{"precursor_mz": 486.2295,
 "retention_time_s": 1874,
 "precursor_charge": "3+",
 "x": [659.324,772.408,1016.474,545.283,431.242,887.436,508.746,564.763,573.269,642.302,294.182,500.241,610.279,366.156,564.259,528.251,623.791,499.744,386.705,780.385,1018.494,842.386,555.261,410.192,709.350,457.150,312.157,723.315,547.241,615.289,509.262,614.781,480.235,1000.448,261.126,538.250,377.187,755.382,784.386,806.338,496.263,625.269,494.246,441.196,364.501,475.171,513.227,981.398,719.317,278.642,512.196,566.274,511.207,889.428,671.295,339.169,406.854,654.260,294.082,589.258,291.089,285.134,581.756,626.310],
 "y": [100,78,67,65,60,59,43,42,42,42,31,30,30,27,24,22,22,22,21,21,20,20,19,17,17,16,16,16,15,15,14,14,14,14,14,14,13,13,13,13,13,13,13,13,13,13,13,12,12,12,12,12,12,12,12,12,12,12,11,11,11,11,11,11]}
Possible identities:
- [Glu->pyro-Glu]-EVTEEDLNNHFK (confidence 65%)
- none of these (confidence 35%)
Peak labels:
  659.324 y5
  772.408 y6
  1016.474 y8
  545.283 y4
  431.242 y3
  887.436 y7
  508.746 y8 2+
  564.763 y9-NH3 2+
  573.269 y9 2+
  642.302 y5-NH3
  294.182 y2
  564.259 y9-H2O 2+
  528.251 y4-NH3
  623.791 y10 2+
  499.744 y8-H2O 2+
  386.705 y6 2+
  312.157 b3
  615.289 y10-H2O 2+ iso1
  614.781 y10-H2O 2+
  755.382 y6-NH3
  441.196 b4
  475.171 int. TEED
  285.134 int. HF

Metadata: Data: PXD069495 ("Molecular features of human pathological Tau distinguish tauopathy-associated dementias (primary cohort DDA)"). Organism of origin: Homo sapiens. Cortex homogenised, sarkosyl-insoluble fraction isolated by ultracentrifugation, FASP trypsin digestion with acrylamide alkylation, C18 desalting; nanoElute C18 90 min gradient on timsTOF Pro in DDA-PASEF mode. Experimental condition: material: cerebral cortex; clinical group: Alzheimer disease; extract: sarkosyl-insoluble fraction. Digestion of the proteins employed trypsin. Data acquired on timsTOF Pro.